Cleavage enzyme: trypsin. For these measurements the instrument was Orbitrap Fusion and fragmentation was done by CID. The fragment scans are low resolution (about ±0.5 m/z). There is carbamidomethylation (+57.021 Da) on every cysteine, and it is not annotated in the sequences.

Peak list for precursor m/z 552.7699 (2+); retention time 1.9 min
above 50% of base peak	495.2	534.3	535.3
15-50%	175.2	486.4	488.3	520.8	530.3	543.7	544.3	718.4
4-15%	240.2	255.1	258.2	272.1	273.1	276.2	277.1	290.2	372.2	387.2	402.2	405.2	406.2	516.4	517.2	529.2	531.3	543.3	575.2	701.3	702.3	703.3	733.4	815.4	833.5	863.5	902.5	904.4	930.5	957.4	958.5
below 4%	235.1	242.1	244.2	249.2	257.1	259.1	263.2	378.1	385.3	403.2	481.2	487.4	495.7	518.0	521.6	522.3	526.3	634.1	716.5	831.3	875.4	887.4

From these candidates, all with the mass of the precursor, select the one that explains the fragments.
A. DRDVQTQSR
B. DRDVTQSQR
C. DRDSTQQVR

Best fit: C

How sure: 0.99
Matched peaks: y8²⁺ = 495.2, parent-H2O²⁺ = 543.7, y1 = 175.2, y4 = 530.3, y6 = 718.4, y8-H2O²⁺ = 486.4, y7 = 833.5, b3 = 387.2, b8 = 930.5, b2-NH3 = 255.1, b6 = 703.3, y7-H2O = 815.4, b5 = 575.2, y3 = 402.2, b2 = 272.1, y4 13C = 531.3, a8 = 902.5, y6-NH3 = 701.3, a2 = 244.2, y3-NH3 = 385.3